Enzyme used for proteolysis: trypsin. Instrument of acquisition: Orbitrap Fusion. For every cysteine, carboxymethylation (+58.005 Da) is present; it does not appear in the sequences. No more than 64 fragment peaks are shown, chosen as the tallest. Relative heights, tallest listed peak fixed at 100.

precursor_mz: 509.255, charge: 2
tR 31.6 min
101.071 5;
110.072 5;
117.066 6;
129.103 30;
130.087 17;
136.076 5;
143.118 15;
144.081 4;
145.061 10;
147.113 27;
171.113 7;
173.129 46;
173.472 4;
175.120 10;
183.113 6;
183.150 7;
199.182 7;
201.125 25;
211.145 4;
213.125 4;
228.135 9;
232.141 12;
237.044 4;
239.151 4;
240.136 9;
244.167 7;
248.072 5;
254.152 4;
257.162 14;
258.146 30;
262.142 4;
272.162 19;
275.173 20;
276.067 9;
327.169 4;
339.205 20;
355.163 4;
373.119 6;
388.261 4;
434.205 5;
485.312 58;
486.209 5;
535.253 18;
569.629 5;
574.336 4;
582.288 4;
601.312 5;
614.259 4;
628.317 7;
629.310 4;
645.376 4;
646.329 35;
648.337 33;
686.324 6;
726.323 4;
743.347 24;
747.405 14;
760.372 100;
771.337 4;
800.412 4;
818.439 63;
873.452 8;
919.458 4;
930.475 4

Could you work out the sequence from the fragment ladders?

Precursor (2+) at m/z 509.255: neutral mass 1016.495 Da.

y-ion ladder, read starting at the C-terminus, from H2O plus a proton (19.018):
y1 147.113: +128.095 = K
y2 275.173: +128.060 = Q
y3 388.261: +113.088 = L/I
y4 485.312: +97.051 = P
y5 646.329: +161.017 = C(+58.01)
y6 760.372: +114.043 = N
y7 873.452: +113.080 = L/I
y8 930.475: +57.023 = G
Interval from the last y ion to the full peptide (MH+): 87.03 = S

Start at 1.007 (a proton) and follow the b series from the N-terminus:
b2 145.061: +144.054 = a gap (could be G + S, in either order)
b3 258.146: +113.085 = L/I
b? 743.347: +485.201 = an open gap
MH+ minus water minus the last b ion: 256.15 = a gap (could be K + Q, in either order)

Record: peptide SGINCPIQK, matched; mass 1016.496 Da, calculated. Telling L from I takes more than these masses.

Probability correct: 99%
Ions assigned: Imm-Q 101.071, a2 117.066, y1-H2O 129.103, y1-NH3 130.087, GI-CO internal 143.118, b2 145.061, y1 147.113, GI internal 171.113, PI-CO internal 183.150, PI internal 211.145, IN internal 228.135, b3-H2O 240.136, NC-CO internal 248.072, y2-H2O 257.162, b3 258.146, y2 275.173, NC internal 276.067, PIQ internal 339.205, b4-NH3 355.163, NCP internal 373.119, y3 388.261, y4 485.312, y5-NH3 629.310, y5 646.329, b7-NH3 726.323, b7 743.347, y6 760.372, y7 873.452, y8 930.475
Apparently also in the isolation window: TVAVITSDGR/2 at m/z 509.78, with y1 175.120, b2 201.125, y2 232.141, b3 272.162, y4 434.205, y5 535.253, y6 648.337, y7 747.405, y8 818.439